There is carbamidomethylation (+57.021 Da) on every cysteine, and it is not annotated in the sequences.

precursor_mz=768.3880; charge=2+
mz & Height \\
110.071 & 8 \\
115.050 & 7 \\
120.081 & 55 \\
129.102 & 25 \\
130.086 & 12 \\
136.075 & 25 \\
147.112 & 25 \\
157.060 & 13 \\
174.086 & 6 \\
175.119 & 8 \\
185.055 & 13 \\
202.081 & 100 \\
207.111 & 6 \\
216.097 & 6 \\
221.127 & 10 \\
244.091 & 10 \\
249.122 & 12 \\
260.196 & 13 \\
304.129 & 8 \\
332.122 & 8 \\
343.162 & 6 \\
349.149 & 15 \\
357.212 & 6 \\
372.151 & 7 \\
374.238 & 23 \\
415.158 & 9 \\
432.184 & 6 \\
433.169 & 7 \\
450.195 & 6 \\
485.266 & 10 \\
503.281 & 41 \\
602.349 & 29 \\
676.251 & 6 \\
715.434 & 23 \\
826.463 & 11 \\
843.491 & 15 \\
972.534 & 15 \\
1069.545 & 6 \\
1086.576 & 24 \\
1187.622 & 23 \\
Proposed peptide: SNFTNEQLVENLK, 99%
PTMs: none
Molecular formula: C66H106N18O24
Theoretical neutral mass: 1534.7627 Da
Mass error: -0.8 ppm
Share of listed intensity explained: 87%
Bond coverage: 11 of 12
Protein: Large ribosomal subunit protein uL1c (rpl1, A0T0C1)
Taxon: Phaeodactylum tricornutum
Neutral mass: 1534.761 Da
Explained peaks: F immonium 120.081; y1-H2O 129.102; y1-NH3 130.086; y1 147.112; a2 174.086; b2-NH3 185.055; b2 202.081; internal TN 216.097; internal FT-CO 221.127; internal NE 244.091; internal FT 249.122; y2 260.196; b3-NH3 332.122; internal VEN 343.162; b3 349.149; y3-NH3 357.212; internal NEQ 372.151; y3 374.238; b4-H2O 432.184; b4-NH3 433.169; b4 450.195; y4-H2O 485.266; y4 503.281; y5 602.349; b6-NH3 676.251; y6 715.434; y7-NH3 826.463; y7 843.491; y8 972.534; y9-NH3 1069.545; y9 1086.576; y10 1187.622

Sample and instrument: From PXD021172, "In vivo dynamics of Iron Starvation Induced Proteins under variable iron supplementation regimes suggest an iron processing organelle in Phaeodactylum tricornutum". The analysed material came from Phaeodactylum tricornutum. Sample details: material: cells. Cleavage enzyme: trypsin. Measurements were performed with Q Exactive Plus as the instrument.